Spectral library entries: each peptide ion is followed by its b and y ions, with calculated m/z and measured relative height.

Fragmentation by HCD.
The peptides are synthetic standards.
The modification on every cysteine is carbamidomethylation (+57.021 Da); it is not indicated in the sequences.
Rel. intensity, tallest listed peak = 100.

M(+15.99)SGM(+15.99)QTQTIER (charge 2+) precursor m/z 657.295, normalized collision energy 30
235.075 100 b2
292.096 38 b3
304.162 4 y2
438.233 4 y7++
439.132 38 b4
511.750 16 y8++
518.293 89 y4
540.261 9 y9++
567.190 16 b5
583.777 11 y10++
646.352 5 y5
747.400 100 y6
796.296 6 b7
875.458 87 y7
1022.494 26 y8
1079.515 66 y9
1166.547 30 y10

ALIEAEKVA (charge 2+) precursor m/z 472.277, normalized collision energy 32
185.128 100 b2
189.123 8 y2
298.213 15 b3
317.218 38 y3
380.216 10 y7++
427.255 6 b4
446.261 13 y4
517.298 51 y5
627.335 7 b6
646.341 81 y6
759.425 46 y7
854.498 6 b8

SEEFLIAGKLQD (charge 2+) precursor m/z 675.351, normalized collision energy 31
134.045 3 y1
217.082 79 b2
262.103 15 y2
346.124 94 b3
375.187 11 y3
493.193 45 b4
503.282 14 y4
560.304 65 y5
606.277 34 b5
631.341 100 y6
719.361 7 b6
744.425 68 y7
790.398 5 b7
857.509 28 y8
975.515 3 b9
1004.578 12 y9
1088.599 9 b10
1133.620 5 y10

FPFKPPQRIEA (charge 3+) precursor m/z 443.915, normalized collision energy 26
245.128 20 b2
405.727 55 y7++
469.775 20 y8++
543.309 27 y9++
556.324 2 b9++
591.835 82 y10++
713.394 11 y6
714.397 2 b6
810.447 100 y7
938.542 5 y8